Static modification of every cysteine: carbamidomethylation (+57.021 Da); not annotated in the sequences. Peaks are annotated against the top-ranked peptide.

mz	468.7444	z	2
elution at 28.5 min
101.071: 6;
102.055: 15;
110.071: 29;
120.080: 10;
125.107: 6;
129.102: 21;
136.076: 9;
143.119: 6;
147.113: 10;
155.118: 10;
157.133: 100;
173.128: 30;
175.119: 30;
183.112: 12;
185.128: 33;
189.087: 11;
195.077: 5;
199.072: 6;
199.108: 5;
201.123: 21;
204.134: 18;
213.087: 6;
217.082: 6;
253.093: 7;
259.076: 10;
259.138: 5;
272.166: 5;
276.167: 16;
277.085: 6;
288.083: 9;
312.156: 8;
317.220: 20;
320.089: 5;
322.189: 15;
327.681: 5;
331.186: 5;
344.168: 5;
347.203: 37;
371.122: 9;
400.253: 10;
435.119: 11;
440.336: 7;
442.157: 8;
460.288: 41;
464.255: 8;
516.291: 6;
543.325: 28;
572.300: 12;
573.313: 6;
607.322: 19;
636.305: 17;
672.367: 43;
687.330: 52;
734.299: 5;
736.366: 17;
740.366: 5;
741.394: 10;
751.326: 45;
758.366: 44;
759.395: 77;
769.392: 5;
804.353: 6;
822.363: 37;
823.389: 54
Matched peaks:
ion	m/z
y1	175.119
y2	276.167
y3	347.203
y4	460.288
y5	607.322
y6	736.366
y7	823.389
b2	201.123
y2-NH3	259.138
y5-CH4SO	543.325
y6-CH4SO	672.367
y7-CH4SO	759.395
b2-H2O	183.112
b3-H2O	312.156
a2	173.128
immonium E	102.055
Possible sequences:
  LSEM(ox)IATR (confidence 99%)
PTMs: oxidation on M4
Elemental formula: C38H69N11O14S
Precursor mass error: -0.4 ppm
Bonds covered: 7 of 7
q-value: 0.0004
Species: Cupriavidus metallidurans
Order taken from the database: none

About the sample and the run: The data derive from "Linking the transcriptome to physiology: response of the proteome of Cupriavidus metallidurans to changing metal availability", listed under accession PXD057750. Species sampled: Cupriavidus metallidurans CH34. The sample: medium: Tris-buffered mineral salt medium with sodium gluconate. The protein sample was treated with trypsin for digestion. The fragmentation method was HCD, and the measurements were made on Orbitrap Exploris 480.